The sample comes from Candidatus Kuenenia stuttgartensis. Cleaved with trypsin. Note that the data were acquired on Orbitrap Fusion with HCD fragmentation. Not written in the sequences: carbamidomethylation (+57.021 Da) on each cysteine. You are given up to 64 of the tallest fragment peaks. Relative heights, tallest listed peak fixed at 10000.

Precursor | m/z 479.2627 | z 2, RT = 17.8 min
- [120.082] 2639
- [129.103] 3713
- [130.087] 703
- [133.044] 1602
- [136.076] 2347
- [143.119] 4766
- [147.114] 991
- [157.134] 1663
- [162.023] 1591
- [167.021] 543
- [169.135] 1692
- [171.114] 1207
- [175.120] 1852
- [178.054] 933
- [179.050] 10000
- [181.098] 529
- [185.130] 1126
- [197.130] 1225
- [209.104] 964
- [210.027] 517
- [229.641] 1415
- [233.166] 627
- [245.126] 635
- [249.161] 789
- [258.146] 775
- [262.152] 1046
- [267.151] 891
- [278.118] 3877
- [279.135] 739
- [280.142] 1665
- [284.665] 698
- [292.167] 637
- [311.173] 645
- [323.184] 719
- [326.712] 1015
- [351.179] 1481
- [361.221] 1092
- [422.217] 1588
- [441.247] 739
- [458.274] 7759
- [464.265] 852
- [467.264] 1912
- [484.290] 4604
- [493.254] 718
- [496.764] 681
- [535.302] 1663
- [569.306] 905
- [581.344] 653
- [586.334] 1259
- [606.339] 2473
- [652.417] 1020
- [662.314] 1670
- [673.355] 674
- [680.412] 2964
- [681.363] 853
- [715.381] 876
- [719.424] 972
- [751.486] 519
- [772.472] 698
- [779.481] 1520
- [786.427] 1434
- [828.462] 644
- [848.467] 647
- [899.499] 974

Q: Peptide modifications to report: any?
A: The answer is no.

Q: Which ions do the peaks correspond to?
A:
imm C(cam) 133.044
y1+ 179.050
y2+ 278.118
internal NPV 311.173
b5-NH3+ 467.264
b5+ 484.290
b6+ 581.344
a7+ 652.417
b7+ 680.412
a8+ 751.486
b8+ 779.481

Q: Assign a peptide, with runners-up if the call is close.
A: KAGINPVVC (very high)